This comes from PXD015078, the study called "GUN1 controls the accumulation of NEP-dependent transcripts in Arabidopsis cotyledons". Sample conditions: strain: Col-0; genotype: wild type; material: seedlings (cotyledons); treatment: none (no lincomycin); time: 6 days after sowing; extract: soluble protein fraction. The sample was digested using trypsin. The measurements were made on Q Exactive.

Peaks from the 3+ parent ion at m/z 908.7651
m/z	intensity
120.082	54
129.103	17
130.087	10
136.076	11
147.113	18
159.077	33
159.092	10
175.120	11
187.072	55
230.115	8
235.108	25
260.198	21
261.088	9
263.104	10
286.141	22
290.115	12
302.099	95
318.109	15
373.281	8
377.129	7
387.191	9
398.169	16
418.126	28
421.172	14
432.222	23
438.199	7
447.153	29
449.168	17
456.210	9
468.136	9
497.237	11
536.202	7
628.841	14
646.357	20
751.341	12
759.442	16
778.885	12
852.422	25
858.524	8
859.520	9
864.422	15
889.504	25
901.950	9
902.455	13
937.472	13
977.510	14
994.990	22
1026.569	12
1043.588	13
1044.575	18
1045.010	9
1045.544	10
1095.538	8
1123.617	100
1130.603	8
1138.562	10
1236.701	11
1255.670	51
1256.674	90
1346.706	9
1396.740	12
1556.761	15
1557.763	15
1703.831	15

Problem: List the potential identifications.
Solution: DADFSTVDAVFC[+57.0215]C[+57.0215]LPHGTTQEIIK
Confidence: almost certain, 99%
Lower-ranked matches: -

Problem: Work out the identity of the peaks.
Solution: imm(F) (120.08); y1-H2O+ (129.10); y1-NH3+ (130.09); y1+ (147.11); a2+ (159.08); b2+ (187.07); TQ internal (230.12); FS internal (235.11); y2+ (260.20); DF internal (263.10); VDA internal (286.14); b3+ (302.10); y3+ (373.28); TVDA internal (387.19); a4+ (421.17); b4+ (449.17); FC[+57.0215]C[+57.0215] internal (468.14); b5+ (536.20); y13++ (778.89); y14++ (852.42); y8+ (889.50); y15++ (901.95); y15++ M+1 (902.46); y16++ (937.47); y17++ (994.99); y9+ (1026.57); y10+ (1123.62); y20++ (1138.56); y11+ (1236.70); y12+ (1396.74); y13+ (1556.76); y13+ M+1 (1557.76); y14+ (1703.83)